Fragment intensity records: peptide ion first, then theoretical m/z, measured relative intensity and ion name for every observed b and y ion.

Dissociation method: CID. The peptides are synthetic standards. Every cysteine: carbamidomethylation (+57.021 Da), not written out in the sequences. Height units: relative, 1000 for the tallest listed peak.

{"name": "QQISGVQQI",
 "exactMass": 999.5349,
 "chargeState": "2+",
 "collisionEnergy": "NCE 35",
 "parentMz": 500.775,
 "ms2": [[257.124, 134, "b(2)"], [260.160, 188, "y(2)"], [370.208, 299, "b(3)"], [388.219, 705, "y(3)"], [457.241, 96, "b(4)"], [487.287, 42, "y(4)"], [514.262, 28, "b(5)"], [544.309, 66, "y(5)"], [613.330, 1000, "b(6)"], [631.341, 254, "y(6)"], [741.389, 341, "b(7)"], [744.425, 18, "y(7)"], [869.448, 190, "b(8)"], [872.484, 42, "y(8)"]]}

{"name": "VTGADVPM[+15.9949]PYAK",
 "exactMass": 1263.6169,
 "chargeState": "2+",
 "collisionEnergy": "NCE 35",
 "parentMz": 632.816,
 "ms2": [[201.123, 30, "b(2)"], [218.150, 15, "y(2)"], [258.145, 6, "b(3)"], [329.182, 42, "b(4)"], [361.681, 9, "y(6)++"], [381.213, 6, "y(3)"], [411.215, 6, "y(7)++"], [444.209, 129, "b(5)"], [468.728, 2, "y(8)++"], [478.266, 147, "y(4)"], [504.247, 3, "y(9)++"], [532.758, 57, "y(10)++"], [543.277, 393, "b(6)"], [583.282, 78, "y(11)++"], [625.301, 22, "y(5)"], [640.330, 1, "b(7)"], [722.354, 1000, "y(6)"], [787.365, 72, "b(8)"], [821.423, 146, "y(7)"], [884.418, 1, "b(9)"], [936.450, 227, "y(8)"], [1007.487, 32, "y(9)"], [1047.482, 26, "b(10)"], [1064.508, 221, "y(10)"], [1118.519, 36, "b(11)"], [1165.556, 5, "y(11)"]]}

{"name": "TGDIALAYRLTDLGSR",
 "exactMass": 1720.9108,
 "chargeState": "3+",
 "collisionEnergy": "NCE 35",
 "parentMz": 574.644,
 "ms2": [[175.119, 4, "y(1)"], [262.151, 7, "y(2)"], [274.103, 164, "b(3)"], [274.145, 164, "y(5)++"], [319.172, 27, "y(3)"], [381.211, 5, "y(7)++"], [387.187, 82, "b(4)"], [432.257, 138, "y(4)"], [458.225, 100, "b(5)"], [459.262, 69, "y(8)++"], [481.259, 72, "b(9)++"], [537.801, 31, "b(10)++"], [540.793, 213, "y(9)++"], [547.283, 90, "y(5)"], [576.312, 2, "y(10)++"], [588.325, 34, "b(11)++"], [632.854, 541, "y(11)++"], [642.346, 50, "b(7)"], [645.838, 61, "b(12)++"], [648.331, 59, "y(6)"], [668.373, 1000, "y(12)++"], [702.380, 35, "b(13)++"], [724.915, 300, "y(13)++"], [730.891, 53, "b(14)++"], [761.415, 63, "y(7)"], [774.407, 8, "b(15)++"], [782.428, 423, "y(14)++"], [805.409, 12, "b(8)"], [810.939, 58, "y(15)++"], [961.510, 9, "b(9)"], [1074.594, 6, "b(10)"], [1175.642, 1, "b(11)"], [1290.669, 1, "b(12)"]]}

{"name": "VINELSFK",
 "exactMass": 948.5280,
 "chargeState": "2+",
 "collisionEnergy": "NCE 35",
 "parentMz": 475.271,
 "ms2": [[147.113, 4, "y(1)"], [213.160, 193, "b(2)"], [294.181, 22, "y(2)"], [312.174, 1, "y(5)++"], [327.203, 25, "b(3)"], [369.195, 10, "y(6)++"], [381.213, 49, "y(3)"], [425.737, 17, "y(7)++"], [456.245, 25, "b(4)"], [494.297, 38, "y(4)"], [569.329, 23, "b(5)"], [623.340, 53, "y(5)"], [656.361, 11, "b(6)"], [737.383, 1000, "y(6)"], [803.430, 5, "b(7)"], [850.467, 46, "y(7)"]]}

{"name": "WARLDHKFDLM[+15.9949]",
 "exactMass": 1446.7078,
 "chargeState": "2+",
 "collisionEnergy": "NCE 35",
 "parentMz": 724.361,
 "ms2": [[258.124, 3, "b(2)"], [279.137, 57, "y(2)"], [335.167, 1, "y(5)++"], [390.201, 6, "b(6)++"], [394.164, 18, "y(3)"], [414.225, 26, "b(3)"], [454.248, 39, "b(7)++"], [461.210, 3, "y(7)++"], [527.783, 63, "b(8)++"], [541.233, 73, "y(4)"], [585.296, 150, "b(9)++"], [595.803, 24, "y(9)++"], [631.322, 19, "y(10)++"], [641.838, 1000, "b(10)++"], [642.336, 1000, "b(5)"], [669.328, 65, "y(5)"], [779.395, 96, "b(6)"], [806.387, 218, "y(6)"], [907.490, 150, "b(7)"], [921.413, 10, "y(7)"], [1034.498, 20, "y(8)"], [1054.558, 63, "b(8)"], [1169.585, 108, "b(9)"], [1190.599, 3, "y(9)"], [1261.636, 1, "y(10)"], [1282.669, 24, "b(10)"]]}

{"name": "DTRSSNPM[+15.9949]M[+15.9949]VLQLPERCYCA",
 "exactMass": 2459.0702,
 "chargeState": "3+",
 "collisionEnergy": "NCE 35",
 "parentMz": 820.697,
 "ms2": [[250.086, 99, "y(2)"], [274.127, 84, "b(5)++"], [331.149, 28, "b(6)++"], [365.144, 103, "y(5)++"], [373.183, 180, "b(3)"], [413.149, 223, "y(3)"], [429.665, 61, "y(6)++"], [453.193, 89, "b(8)++"], [460.215, 215, "b(4)"], [478.192, 255, "y(7)++"], [547.247, 129, "b(5)"], [573.180, 153, "y(4)"], [576.245, 602, "b(10)++"], [632.787, 517, "b(11)++"], [655.305, 137, "y(10)++"], [661.290, 778, "b(6)"], [696.816, 920, "b(12)++"], [729.281, 508, "y(5)"], [758.343, 659, "b(7)"], [778.357, 334, "y(12)++"], [851.875, 242, "y(13)++"], [858.323, 185, "y(6)"], [866.406, 186, "b(15)++"], [900.401, 99, "y(14)++"], [905.378, 175, "b(8)"], [955.376, 1000, "y(7)"], [957.422, 403, "y(15)++"], [1024.472, 572, "b(17)++"], [1044.454, 94, "y(17)++"], [1052.414, 111, "b(9)"], [1068.460, 299, "y(8)"], [1106.003, 317, "b(18)++"], [1151.482, 230, "b(10)"], [1196.519, 274, "y(9)"], [1264.566, 70, "b(11)"], [1309.603, 176, "y(10)"], [1392.625, 45, "b(12)"], [1505.709, 64, "b(13)"]]}

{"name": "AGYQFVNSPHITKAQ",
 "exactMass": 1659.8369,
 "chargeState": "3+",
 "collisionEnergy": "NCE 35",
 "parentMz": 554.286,
 "ms2": [[218.114, 11, "y(2)"], [224.132, 1, "y(4)++"], [292.129, 222, "b(3)"], [346.208, 11, "y(3)"], [349.203, 132, "y(6)++"], [397.730, 67, "y(7)++"], [420.188, 134, "b(4)"], [441.246, 147, "y(8)++"], [447.256, 40, "y(4)"], [498.267, 368, "y(9)++"], [547.801, 80, "y(10)++"], [551.259, 1, "b(10)++"], [560.340, 19, "y(5)"], [567.256, 93, "b(5)"], [607.801, 1, "b(11)++"], [621.336, 1000, "y(11)++"], [658.325, 4, "b(12)++"], [666.325, 71, "b(6)"], [685.365, 372, "y(12)++"], [697.399, 12, "y(6)"], [722.373, 3, "b(13)++"], [757.891, 66, "b(14)++"], [766.896, 129, "y(13)++"], [780.367, 31, "b(7)"], [794.452, 34, "y(7)"], [795.407, 103, "y(14)++"], [867.400, 7, "b(8)"], [881.484, 12, "y(8)"], [964.452, 1, "b(9)"], [995.527, 4, "y(9)"], [1094.595, 2, "y(10)"], [1101.511, 1, "b(10)"], [1214.595, 1, "b(11)"], [1241.664, 1, "y(11)"], [1315.643, 1, "b(12)"], [1369.722, 1, "y(12)"]]}

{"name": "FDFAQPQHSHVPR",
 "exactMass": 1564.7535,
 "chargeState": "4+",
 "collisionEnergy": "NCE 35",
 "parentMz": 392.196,
 "ms2": [[136.589, 1, "y(2)++"], [175.119, 3, "y(1)"], [186.124, 9, "y(3)++"], [199.115, 1, "y(5)+++"], [244.802, 6, "y(6)+++"], [254.653, 3, "y(4)++"], [263.103, 196, "b(2)"], [272.172, 60, "y(2)"], [298.169, 4, "y(5)++"], [319.839, 169, "y(8)+++"], [362.525, 36, "y(9)+++"], [366.699, 39, "y(6)++"], [371.240, 18, "y(3)"], [386.204, 17, "y(10)+++"], [399.181, 6, "b(10)+++"], [410.171, 35, "b(3)"], [430.728, 16, "y(7)++"], [432.204, 38, "b(11)+++"], [435.227, 767, "y(11)+++"], [464.555, 4, "b(12)+++"], [473.569, 321, "y(12)+++"], [479.254, 1000, "y(8)++"], [481.208, 116, "b(4)"], [508.299, 6, "y(4)"], [543.284, 49, "y(9)++"], [578.802, 103, "y(10)++"], [595.331, 3, "y(5)"], [598.268, 61, "b(10)++"], [609.267, 19, "b(5)"], [647.802, 1, "b(11)++"], [706.320, 1, "b(6)"], [732.390, 8, "y(6)"], [860.449, 1, "y(7)"], [957.501, 1, "y(8)"]]}

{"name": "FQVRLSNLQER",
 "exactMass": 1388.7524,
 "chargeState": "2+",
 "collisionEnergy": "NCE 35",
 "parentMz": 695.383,
 "ms2": [[276.134, 394, "b(2)"], [304.162, 72, "y(2)"], [330.177, 7, "y(5)++"], [366.214, 11, "b(6)++"], [375.203, 76, "b(3)"], [423.235, 16, "b(7)++"], [430.235, 7, "y(7)++"], [432.220, 148, "y(3)"], [479.777, 58, "b(8)++"], [508.286, 102, "y(8)++"], [531.304, 369, "b(4)"], [543.806, 25, "b(9)++"], [545.304, 227, "y(4)"], [557.820, 238, "y(9)++"], [608.328, 45, "b(10)++"], [621.849, 134, "y(10)++"], [644.388, 121, "b(5)"], [659.347, 266, "y(5)"], [731.420, 152, "b(6)"], [746.379, 749, "y(6)"], [845.463, 334, "b(7)"], [859.463, 1000, "y(7)"], [958.547, 454, "b(8)"], [1015.564, 16, "y(8)"], [1086.605, 489, "b(9)"], [1114.633, 19, "y(9)"], [1215.648, 893, "b(10)"], [1242.691, 7, "y(10)"]]}

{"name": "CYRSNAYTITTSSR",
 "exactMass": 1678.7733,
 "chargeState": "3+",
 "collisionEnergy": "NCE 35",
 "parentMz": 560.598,
 "ms2": [[175.095, 19, "y(3)++"], [175.119, 19, "y(1)"], [225.619, 4, "y(4)++"], [240.605, 12, "b(3)++"], [262.151, 28, "y(2)"], [276.143, 18, "y(5)++"], [284.121, 9, "b(4)++"], [324.101, 9, "b(2)"], [332.685, 34, "y(6)++"], [341.142, 12, "b(5)++"], [349.183, 100, "y(3)"], [376.661, 35, "b(6)++"], [383.209, 47, "y(7)++"], [450.231, 287, "y(4)"], [464.740, 36, "y(8)++"], [480.202, 27, "b(3)"], [500.259, 264, "y(9)++"], [508.716, 138, "b(8)++"], [551.278, 1000, "y(5)"], [565.258, 17, "b(9)++"], [567.234, 13, "b(4)"], [615.782, 218, "b(10)++"], [664.362, 142, "y(6)"], [666.306, 38, "b(11)++"], [681.277, 34, "b(5)"], [709.822, 55, "b(12)++"], [752.314, 89, "b(6)"], [753.338, 47, "b(13)++"], [760.379, 7, "y(13)++"], [765.410, 141, "y(7)"], [915.378, 59, "b(7)"], [928.473, 15, "y(8)"], [999.511, 18, "y(9)"], [1016.425, 46, "b(8)"], [1113.553, 1, "y(10)"], [1129.510, 12, "b(9)"], [1200.585, 1, "y(11)"], [1230.557, 1, "b(10)"]]}

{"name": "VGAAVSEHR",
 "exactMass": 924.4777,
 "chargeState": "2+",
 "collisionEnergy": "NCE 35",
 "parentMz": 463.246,
 "ms2": [[157.097, 67, "b(2)"], [175.119, 33, "y(1)"], [228.134, 136, "b(3)"], [299.171, 258, "b(4)"], [312.178, 98, "y(2)"], [314.164, 16, "y(5)++"], [349.683, 79, "y(6)++"], [385.201, 607, "y(7)++"], [398.240, 215, "b(5)"], [413.712, 477, "y(8)++"], [441.220, 261, "y(3)"], [528.253, 1000, "y(4)"], [614.314, 23, "b(7)"], [627.321, 666, "y(5)"], [698.358, 179, "y(6)"], [751.373, 40, "b(8)"], [769.395, 59, "y(7)"], [826.417, 9, "y(8)"]]}